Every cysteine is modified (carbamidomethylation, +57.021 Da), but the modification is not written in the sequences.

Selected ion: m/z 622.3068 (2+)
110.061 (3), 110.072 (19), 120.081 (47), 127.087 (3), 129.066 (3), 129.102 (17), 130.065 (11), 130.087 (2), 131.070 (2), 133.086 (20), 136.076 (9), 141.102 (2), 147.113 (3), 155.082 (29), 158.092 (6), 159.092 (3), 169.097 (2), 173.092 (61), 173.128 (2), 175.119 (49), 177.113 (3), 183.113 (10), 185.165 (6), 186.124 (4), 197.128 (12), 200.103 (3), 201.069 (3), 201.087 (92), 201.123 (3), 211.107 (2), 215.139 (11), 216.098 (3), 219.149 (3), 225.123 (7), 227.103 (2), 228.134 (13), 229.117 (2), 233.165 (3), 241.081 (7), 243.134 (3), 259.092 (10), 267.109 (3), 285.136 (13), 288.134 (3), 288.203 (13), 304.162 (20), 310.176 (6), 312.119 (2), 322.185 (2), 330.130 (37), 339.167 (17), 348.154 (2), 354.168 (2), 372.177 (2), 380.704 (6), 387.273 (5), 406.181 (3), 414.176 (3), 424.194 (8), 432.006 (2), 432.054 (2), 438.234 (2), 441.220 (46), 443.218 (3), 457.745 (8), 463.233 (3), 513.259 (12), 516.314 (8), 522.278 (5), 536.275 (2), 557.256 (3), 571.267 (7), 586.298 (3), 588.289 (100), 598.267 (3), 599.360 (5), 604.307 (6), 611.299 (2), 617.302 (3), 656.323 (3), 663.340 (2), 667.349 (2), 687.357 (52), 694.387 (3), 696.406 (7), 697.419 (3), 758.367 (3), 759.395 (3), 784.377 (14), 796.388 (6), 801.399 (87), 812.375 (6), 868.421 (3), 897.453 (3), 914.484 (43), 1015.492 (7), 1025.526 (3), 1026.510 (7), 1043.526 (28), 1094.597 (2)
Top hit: AEELNVFHER
Probability: 99%
Runners-up: n/a
Molecular formula: C54H82N16O18
Protein: Guanine deaminase (GDA, Q9Y2T3)
Residues the ladder does not order: A1-E2
Ions assigned: 175.12 y1, 304.16 y2, 441.22 y3, 588.29 y4, 687.36 y5, 801.40 y6, 914.48 y7, 457.75 y7++, 1043.53 y8, 201.09 b2, 330.13 b3, 443.22 b4, 557.26 b5, 656.32 b6, 158.09 y1-NH3, 424.19 y3-NH3, 571.27 y4-NH3, 784.38 y6-NH3, 897.45 y7-NH3, 1025.53 y8-H2O, 513.26 y8-H2O++, 312.12 b3-H2O, 173.09 a2, 215.14 int(EL-CO), 225.12 int(EL-H2O), 228.13 int(LN), 241.08 int(EE-H2O), 243.13 int(EL), 259.09 int(EE), 267.11 int(HE), 285.14 int(FH), 354.17 int(EEL-H2O), 372.18 int(EEL), 414.18 int(FHE), 110.07 immonium H, 120.08 immonium F

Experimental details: The biological material was derived from Homo sapiens. Fragmentation mode: HCD.